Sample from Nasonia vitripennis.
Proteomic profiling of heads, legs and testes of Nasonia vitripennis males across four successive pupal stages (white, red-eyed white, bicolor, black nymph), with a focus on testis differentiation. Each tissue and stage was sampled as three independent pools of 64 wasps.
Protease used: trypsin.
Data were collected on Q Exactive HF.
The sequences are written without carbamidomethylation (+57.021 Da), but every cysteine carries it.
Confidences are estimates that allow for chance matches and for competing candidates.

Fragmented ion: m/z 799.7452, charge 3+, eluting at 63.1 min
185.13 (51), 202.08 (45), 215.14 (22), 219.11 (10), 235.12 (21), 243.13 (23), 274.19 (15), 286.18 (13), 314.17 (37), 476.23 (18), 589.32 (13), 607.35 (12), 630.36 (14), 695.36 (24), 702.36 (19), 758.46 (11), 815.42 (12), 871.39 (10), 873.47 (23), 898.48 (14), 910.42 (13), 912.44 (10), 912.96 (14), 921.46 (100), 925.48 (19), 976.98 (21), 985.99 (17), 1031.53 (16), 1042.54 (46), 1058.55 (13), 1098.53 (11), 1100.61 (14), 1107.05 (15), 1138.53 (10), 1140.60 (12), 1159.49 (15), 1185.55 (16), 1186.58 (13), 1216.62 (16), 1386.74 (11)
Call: ALELEPDNESLKNNLQIAEEK, strong
Chemical formula: C102H169N27O39
Monoisotopic mass: 2396.2071 Da
Share of listed intensity explained: 54%
Cleavages seen: 9 of 20
Protein's organism: Nasonia vitripennis
Measured neutral mass: 2396.214 Da
Order not shown by the fragments: A1-L2, P6-D7, N8-E9, S10-K12, N13-Q16, A18-K21
Marked peaks: b2 185.13 | internal-LE-CO 215.14 | internal-LE 243.13 | a3 286.18 | b3 314.17 | y4 476.23 | y5 589.32 | y14++ 815.42 | y16-NH3++ 912.96 | y16++ 921.46 | y17-H2O++ 976.98 | y17++ 985.99 | y18++ 1042.54 | y9 1058.55 | y19-NH3++ 1098.53 | y19++ 1107.05 | y12 1386.74